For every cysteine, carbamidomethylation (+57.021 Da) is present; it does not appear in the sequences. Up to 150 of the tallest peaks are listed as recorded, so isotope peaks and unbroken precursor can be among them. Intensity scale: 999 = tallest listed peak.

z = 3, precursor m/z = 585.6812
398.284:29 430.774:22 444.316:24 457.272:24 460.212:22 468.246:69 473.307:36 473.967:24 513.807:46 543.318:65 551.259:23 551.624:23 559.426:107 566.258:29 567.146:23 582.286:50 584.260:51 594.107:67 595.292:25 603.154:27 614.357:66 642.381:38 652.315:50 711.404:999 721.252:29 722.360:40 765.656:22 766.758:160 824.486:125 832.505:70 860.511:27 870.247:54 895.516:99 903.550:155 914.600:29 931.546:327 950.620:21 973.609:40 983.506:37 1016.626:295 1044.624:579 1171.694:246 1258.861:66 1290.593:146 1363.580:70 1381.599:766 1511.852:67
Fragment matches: [(398.284, "b3"), (457.272, "b8-H2O++"), (468.246, "int. PAVAE"), (513.807, "b9-H2O++"), (543.318, "y5"), (614.357, "y6"), (711.404, "y7"), (824.486, "y8"), (832.505, "a7"), (860.511, "b7"), (895.516, "y9"), (931.546, "b8"), (1016.626, "a9"), (1044.624, "b9"), (1511.852, "b14")]
Proposed peptide: RIKELGYALPAVAEPK, 90%
Modifications: none
Molecular formula: C81H135N21O22
Monoisotopic mass: 1754.0091 Da
Error: +7.2 ppm
Bond coverage: 7 of 15
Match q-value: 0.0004
Protein: Endoribonuclease L-PSP/chorismate mutase-like domain-containing protein (P43SY_005831, A0AAD5LQT4)
Neutral mass: 1754.022 Da
Order not shown by the fragments: R1-K3, E4-Y7, V12-E14, P15-K16

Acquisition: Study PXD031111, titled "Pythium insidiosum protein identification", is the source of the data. Sample source (organism): Pythium sp. PV So7. Conditions of this sample: strain: Pi-S; material: cell-free culture filtrate; medium: Sabouraud dextrose broth; time: 7 days; treatment: 37 °C (body temperature). Proteolysis: trypsin. MS/MS acquired on Bruker Daltonics micrOTOF series.